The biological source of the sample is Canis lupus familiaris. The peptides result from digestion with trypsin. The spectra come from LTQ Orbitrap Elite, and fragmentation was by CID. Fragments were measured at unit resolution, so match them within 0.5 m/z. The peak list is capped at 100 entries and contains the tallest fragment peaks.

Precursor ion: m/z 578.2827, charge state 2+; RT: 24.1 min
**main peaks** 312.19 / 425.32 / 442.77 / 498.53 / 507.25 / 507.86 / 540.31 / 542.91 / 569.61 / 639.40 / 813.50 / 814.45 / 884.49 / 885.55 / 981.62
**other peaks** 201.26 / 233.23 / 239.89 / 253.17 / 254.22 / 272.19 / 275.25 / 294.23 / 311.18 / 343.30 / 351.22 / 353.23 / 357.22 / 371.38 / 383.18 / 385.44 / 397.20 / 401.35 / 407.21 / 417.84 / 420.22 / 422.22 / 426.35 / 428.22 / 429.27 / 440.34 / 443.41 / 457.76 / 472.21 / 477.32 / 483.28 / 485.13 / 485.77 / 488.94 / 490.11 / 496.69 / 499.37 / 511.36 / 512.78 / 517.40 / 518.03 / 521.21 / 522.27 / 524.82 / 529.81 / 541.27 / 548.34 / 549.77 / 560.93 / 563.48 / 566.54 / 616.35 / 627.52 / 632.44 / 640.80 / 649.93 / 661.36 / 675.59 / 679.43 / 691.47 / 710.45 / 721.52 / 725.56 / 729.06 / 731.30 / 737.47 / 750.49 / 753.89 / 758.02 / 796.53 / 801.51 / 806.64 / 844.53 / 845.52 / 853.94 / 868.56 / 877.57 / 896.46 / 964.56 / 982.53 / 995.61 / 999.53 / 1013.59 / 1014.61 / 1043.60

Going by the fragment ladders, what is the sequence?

For the precursor at m/z 578.2827 in charge state 2+, the neutral mass is 1154.551 Da.

y series | from C-terminus | start H2O + H+ (19.018):
y2 312.19: +293.17 = a gap that may be H + R (this step gives no order)
y3 425.32: +113.13 = L/I
y4 540.31: +114.99 = D
y5 639.40: +99.09 = V
y 813.50: +174.10 = maybe S + S
y 884.49: +70.99 = A
y 1013.59: +129.10 = E
Final y -> MH+: 141.97 = maybe A + A

Here is the b series, read from the N-terminus and starting from a proton (1.007):
b 272.19: +271.18 = a gap that may be D + R (this step gives no order)
b 343.30: +71.11 = A
b 517.40: +174.10 = maybe S + S
b 616.35: +98.95 = V
b 731.30: +114.95 = D
b 844.53: +113.23 = L/I
b 981.62: +137.09 = H
End of the b ladder to MH+ - H2O: 155.93 = R

So far the sequence reads (141.97 Da)EA(174.10 Da)VDLHR, with masses in place of the unread parts. Read L as L or I.

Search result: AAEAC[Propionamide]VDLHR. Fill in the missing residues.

- AA: calculated 142.074, observed 141.97
- C[Propionamide]: calculated 174.046, observed 174.10
Peptide mass: 1154.550 Da (calculated).

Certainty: good
Ion assignments: {"b3-18": 254.22, "b3": 272.19, "y2-18": 294.23, "y2": 312.19, "b4": 343.30, "y3": 425.32, "y3+i": 426.35, "y7^2": 442.77, "y8^2": 507.25, "b5": 517.40, "y4": 540.31, "y4+i": 541.27, "y9^2": 542.91, "p-18^2": 569.61, "b6": 616.35, "y5": 639.40, "b7": 731.30, "y6": 813.50, "y6+i": 814.45, "b8": 844.53, "y7": 884.49, "b9": 981.62, "b9+i": 982.53, "y8-18": 995.61, "y8": 1013.59, "y8+i": 1014.61}